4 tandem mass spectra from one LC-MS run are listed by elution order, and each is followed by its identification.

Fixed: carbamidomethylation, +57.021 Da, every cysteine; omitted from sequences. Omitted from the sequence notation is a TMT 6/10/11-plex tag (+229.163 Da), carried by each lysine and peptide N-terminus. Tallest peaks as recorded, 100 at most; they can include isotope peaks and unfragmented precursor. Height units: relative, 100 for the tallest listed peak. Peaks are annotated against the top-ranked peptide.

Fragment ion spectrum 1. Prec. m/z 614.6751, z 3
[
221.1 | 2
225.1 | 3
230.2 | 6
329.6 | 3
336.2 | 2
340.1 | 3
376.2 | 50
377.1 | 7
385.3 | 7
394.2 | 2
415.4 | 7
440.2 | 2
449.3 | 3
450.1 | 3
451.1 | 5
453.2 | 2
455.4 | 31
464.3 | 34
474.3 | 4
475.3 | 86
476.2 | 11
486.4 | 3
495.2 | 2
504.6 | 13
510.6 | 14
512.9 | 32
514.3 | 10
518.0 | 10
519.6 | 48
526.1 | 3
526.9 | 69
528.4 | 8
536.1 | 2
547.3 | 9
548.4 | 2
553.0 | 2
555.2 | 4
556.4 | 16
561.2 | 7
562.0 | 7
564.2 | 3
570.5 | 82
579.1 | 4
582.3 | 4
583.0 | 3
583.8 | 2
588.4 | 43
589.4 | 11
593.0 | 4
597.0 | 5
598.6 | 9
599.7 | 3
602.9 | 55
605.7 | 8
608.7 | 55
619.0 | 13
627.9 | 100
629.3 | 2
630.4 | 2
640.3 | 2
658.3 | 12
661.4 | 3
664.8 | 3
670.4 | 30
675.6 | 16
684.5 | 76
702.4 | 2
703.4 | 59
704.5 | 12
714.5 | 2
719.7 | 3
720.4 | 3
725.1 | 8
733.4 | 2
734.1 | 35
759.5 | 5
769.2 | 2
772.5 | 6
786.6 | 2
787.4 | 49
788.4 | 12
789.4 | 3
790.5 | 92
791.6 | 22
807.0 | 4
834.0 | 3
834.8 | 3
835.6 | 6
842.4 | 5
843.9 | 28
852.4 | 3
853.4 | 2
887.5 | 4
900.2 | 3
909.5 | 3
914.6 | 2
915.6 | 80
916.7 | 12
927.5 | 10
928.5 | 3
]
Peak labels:
- 376.2: y1+
- 475.3: y2+
- 588.4: y3+
- 703.4: y4+
- 790.5: y5+
- 927.5: y6+
- 464.3: y6++
- 664.8: y10++
- 519.6: y12+++
- 514.3: b3+
- 658.3: b5+
- 787.4: b6+
- 526.9: b8++
- 570.5: b9++
- 627.9: b10++
- 684.5: b11++
- 734.1: b12++
- 640.3: b5-H2O+
- 608.7: p-H2O+++
- 377.1: y1+ iso1
- 476.2: y2+ iso1
- 589.4: y3+ iso1
- 704.5: y4+ iso1
- 788.4: b6+ iso1
- 791.6: y5+ iso1
- 928.5: y6+ iso1
Proposed peptides:
1. GQVGSEQHSDIVK, secure
Source protein: V-set and immunoglobulin domain-containing protein 4 (VSIG4, Q9Y279) | Order not fixed by the main ion series: Q2-V3, G4-S5

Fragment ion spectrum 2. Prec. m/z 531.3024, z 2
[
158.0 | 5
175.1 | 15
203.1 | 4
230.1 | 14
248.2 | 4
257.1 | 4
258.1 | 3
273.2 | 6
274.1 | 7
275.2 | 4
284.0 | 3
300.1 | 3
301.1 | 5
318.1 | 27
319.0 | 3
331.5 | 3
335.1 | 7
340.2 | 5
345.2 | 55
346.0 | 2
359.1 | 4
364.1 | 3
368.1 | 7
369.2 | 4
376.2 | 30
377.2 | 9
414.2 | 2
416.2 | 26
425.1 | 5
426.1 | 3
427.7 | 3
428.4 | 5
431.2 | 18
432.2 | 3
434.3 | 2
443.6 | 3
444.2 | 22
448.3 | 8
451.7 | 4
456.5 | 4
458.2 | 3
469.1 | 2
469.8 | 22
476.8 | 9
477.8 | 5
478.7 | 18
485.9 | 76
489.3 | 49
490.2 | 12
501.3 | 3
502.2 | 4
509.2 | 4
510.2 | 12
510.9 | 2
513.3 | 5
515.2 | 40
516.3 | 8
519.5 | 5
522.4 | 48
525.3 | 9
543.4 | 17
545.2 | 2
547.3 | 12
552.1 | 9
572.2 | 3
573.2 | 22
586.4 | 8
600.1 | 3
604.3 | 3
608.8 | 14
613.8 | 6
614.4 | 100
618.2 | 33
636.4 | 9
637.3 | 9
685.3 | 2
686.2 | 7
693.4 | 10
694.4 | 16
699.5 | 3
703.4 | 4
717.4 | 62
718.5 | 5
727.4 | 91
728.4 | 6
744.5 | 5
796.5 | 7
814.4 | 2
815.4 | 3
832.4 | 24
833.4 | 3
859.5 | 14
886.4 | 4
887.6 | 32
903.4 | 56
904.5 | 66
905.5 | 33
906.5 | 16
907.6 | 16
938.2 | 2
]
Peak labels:
- 175.1: y1+
- 335.1: y2+
- 448.3: y3+
- 547.3: y4+
- 618.2: y5+
- 717.4: y6+
- 345.2: b1+
- 444.2: b2+
- 515.2: b3+
- 614.4: b4+
- 727.4: b5+
- 887.6: b6+
- 158.0: y1-NH3+
- 318.1: y2-NH3+
- 431.2: y3-NH3+
- 416.2: a2+
- 586.4: a4+
- 522.4: p-H2O++
- 432.2: y3-NH3+ iso1
- 516.3: b3+ iso1
- 718.5: y6+ iso1
- 728.4: b5+ iso1
Proposed peptides:
1. DVAVLCR, secure
Source protein: CD5 antigen-like (CD5L, O43866) | Order not fixed by the main ion series: none

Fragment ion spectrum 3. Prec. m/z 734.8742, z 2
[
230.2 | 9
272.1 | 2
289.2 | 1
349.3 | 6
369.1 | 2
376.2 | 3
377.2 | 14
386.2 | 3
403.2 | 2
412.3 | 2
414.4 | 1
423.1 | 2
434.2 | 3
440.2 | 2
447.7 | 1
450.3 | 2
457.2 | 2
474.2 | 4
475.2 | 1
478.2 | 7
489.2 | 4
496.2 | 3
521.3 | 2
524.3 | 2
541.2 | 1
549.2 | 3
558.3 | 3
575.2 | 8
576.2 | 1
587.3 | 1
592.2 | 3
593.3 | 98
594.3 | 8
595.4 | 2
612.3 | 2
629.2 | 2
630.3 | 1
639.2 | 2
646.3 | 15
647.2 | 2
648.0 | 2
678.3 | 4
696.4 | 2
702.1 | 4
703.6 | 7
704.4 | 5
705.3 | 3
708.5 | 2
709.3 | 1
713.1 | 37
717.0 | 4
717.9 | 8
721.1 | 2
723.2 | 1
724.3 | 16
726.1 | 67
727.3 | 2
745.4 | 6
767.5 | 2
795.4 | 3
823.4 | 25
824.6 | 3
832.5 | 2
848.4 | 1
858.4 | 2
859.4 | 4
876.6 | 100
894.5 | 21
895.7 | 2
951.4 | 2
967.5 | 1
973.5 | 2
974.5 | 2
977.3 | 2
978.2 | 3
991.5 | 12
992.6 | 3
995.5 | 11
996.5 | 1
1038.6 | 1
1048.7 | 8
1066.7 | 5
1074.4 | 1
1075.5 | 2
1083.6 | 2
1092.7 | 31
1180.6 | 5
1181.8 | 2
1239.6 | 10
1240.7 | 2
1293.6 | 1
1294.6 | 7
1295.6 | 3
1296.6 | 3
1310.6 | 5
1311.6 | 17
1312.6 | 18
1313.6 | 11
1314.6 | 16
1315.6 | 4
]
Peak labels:
- 474.2: y4+
- 646.3: y6+
- 745.4: y7+
- 876.6: y8+
- 991.5: y9+
- 496.2: y9++
- 1092.7: y10+
- 377.2: b1+
- 478.2: b2+
- 593.3: b3+
- 724.3: b4+
- 823.4: b5+
- 894.5: b6+
- 995.5: b7+
- 1180.6: b9+
- 1294.6: b10+
- 272.1: y2-NH3+
- 386.2: y3-NH3+
- 558.3: y5-NH3+
- 859.4: y8-NH3+
- 973.5: y9-H2O+
- 1048.7: b8-H2O+
- 349.3: a1+
- 450.3: a2+
- 696.4: a4+
- 795.4: a5+
- 726.1: p-H2O++
- 475.2: y4+ iso1
- 594.3: b3+ iso1
- 647.2: y6+ iso1
- 895.7: b6+ iso1
- 992.6: y9+ iso1
- 996.5: b7+ iso1
- 1181.8: b9+ iso1
- 1295.6: b10+ iso1
Proposed peptides:
1. FTDMVATANNR, secure
Source protein: Chitotriosidase-1 (CHIT1, Q13231) | Order not fixed by the main ion series: A8-N9

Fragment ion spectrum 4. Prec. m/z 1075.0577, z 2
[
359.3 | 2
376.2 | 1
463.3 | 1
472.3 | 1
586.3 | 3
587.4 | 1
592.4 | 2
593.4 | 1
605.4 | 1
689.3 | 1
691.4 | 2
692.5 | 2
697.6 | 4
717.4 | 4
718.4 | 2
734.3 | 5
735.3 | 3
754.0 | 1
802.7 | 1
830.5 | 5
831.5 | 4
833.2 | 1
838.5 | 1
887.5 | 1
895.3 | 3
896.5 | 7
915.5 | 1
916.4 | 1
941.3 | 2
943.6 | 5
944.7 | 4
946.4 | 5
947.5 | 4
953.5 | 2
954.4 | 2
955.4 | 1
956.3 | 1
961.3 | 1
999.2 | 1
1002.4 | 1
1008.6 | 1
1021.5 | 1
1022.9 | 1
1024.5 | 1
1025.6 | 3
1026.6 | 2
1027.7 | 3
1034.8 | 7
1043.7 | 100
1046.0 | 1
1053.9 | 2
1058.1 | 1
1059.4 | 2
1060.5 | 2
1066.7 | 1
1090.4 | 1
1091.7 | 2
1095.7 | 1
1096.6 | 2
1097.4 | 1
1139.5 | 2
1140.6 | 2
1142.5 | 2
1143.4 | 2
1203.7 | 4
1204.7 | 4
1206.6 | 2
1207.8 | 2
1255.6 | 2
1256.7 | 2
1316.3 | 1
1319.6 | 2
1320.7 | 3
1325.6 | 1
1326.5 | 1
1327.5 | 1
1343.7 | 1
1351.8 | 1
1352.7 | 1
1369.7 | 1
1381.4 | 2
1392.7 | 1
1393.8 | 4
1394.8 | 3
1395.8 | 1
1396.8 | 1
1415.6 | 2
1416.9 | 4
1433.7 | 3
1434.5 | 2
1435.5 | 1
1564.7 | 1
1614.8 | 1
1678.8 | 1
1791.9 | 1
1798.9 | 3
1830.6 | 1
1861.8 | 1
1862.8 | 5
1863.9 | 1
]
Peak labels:
- 734.3: y6+
- 946.4: y8+
- 586.3: b3+
- 830.5: b5+
- 943.6: b6+
- 1203.7: b8+
- 735.3: y6+ iso1
- 944.7: b6+ iso1
Proposed peptides:
1. ELNMIIM[Oxidation]LPDETTDLR, probable
Source protein: Serpin B6 (SERPINB6, P35237) | Order not fixed by the main ion series: E1-N3, M4-I5, M7-L8, P9-D10, E11-R16

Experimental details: The sample material stems from Homo sapiens. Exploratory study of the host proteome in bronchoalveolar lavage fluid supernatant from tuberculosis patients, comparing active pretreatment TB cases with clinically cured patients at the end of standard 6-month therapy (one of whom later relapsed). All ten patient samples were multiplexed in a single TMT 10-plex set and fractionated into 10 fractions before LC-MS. Recorded for this sample: material: bronchoalveolar lavage fluid supernatant; mixed groups: active TB pretreatment and end of treatment in one TMT set; extract: albumin and IgG depleted, C18 StageTip fractionated peptides; fraction: fraction 3. The sample was digested using trypsin. The spectra come from Orbitrap Fusion Lumos, and fragmentation was by CID. Low-resolution MS/MS; allow 0.5 m/z on fragment masses.